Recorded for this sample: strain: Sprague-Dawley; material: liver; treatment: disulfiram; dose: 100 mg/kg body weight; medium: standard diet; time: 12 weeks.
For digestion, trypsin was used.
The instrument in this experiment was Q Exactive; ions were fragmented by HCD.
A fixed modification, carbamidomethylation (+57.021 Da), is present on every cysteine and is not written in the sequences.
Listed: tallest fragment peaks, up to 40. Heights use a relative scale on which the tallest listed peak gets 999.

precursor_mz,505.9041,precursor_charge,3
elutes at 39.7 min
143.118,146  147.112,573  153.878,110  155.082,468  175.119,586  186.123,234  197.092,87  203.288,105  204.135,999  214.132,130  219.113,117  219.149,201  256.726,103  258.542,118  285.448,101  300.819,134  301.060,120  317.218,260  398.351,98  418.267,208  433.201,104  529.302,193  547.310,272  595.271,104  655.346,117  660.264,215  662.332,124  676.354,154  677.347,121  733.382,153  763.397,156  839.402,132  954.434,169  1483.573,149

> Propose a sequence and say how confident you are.
QASM[+15.9949]KDYEETIGK (confident, 99%)

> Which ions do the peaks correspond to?
147.112 → y1+
186.123 → y2-H2O+
204.135 → y2+
317.218 → y3+
418.267 → y4+
529.302 → y5-H2O+
547.310 → y5+
660.264 → b6-NH3+
676.354 → y6+
839.402 → y7+
954.434 → y8+